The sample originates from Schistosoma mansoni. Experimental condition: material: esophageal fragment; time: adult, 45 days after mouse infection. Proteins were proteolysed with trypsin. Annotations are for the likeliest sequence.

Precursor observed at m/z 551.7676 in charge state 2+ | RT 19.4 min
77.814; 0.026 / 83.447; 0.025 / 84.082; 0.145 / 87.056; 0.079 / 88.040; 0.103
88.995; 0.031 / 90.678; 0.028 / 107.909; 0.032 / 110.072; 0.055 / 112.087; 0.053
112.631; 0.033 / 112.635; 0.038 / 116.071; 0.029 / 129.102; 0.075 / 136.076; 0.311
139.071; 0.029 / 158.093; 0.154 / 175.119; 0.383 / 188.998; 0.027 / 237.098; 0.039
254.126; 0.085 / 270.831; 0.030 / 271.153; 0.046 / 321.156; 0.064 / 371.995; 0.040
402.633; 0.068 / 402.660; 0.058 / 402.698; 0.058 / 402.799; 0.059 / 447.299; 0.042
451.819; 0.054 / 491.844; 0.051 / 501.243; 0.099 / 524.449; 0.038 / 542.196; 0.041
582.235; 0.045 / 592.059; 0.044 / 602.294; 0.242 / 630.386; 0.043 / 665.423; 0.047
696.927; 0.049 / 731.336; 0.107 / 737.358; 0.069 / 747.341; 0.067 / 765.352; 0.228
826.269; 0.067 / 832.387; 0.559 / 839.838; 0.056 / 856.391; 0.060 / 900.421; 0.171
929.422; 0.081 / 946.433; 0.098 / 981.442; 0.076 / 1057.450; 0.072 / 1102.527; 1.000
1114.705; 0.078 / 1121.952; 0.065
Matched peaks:
175.119: y1 +R
602.294: y4 +YTY
731.336: y5 +E
832.387: y6 +T
271.153: b2 +NR
501.243: b4 +TE
765.352: b6 +YT
158.093: y1-NH3
321.156: y2-NH3
254.126: b2-NH3
747.341: b6-H2O
87.056: a1
737.358: a6
1102.527: p
112.087: immonium R-NH3
136.076: immonium Y
Plausible peptides:
#1 NRTEYTYR - 99%
PTMs: none
Error: +0.3 ppm
Intensity explained: 61%
Bond coverage: 5 of 7
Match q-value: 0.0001
Precursor neutral mass: 1101.521 Da
Order not fixed by the main ion series: N1-R2, Y5-T6